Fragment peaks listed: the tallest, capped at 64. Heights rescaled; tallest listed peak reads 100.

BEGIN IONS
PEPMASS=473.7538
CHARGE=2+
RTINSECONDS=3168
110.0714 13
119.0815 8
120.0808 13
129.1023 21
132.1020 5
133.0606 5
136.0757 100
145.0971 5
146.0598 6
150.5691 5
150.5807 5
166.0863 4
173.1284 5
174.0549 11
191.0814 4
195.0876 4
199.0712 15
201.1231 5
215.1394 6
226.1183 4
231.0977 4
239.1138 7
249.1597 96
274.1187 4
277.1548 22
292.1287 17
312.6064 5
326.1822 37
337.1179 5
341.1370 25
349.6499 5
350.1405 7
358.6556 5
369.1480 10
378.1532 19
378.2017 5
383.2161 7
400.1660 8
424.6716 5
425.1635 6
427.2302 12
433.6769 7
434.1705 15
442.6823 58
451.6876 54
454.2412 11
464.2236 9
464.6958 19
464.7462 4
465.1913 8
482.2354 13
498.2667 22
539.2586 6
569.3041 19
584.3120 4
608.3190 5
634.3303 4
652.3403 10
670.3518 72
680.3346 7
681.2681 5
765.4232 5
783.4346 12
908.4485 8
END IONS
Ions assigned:
mz,ion
132.1020,y1 +L
326.1822,y3 +HG
427.2302,y4 +T
498.2667,y5 +A
569.3041,y6 +A
670.3518,y7 +T
783.4346,y8 +L
277.1548,b2 +YL
378.2017,b3 +T
652.3403,y7-H2O
765.4232,y8-H2O
383.2161,y8-H2O^2
249.1597,a2
464.7462,precursor-H2O^2
195.0876,internal-HG
215.1394,internal-LT
239.1138,internal-TH
110.0714,imm. H
136.0757,imm. Y
Candidates, best first: {"YLTAATHGL": "very strong"}
Mods: none; Chemical formula: C43H67N11O13; Calculated monoisotopic mass: 945.4920 Da; Cleavages seen: 7 of 8; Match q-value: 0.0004; Measured neutral mass: 945.493 Da; Stretches of unproven order: H7-G8

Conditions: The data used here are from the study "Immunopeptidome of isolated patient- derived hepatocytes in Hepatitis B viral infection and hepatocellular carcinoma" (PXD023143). organism=Homo sapiens. Conditions of this sample: extract: HLA-I bound peptides (immunoprecipitation). Keep in mind that nobody digested this sample with a protease before measuring it. MS2 spectra: HCD, acquired on Orbitrap Fusion Lumos.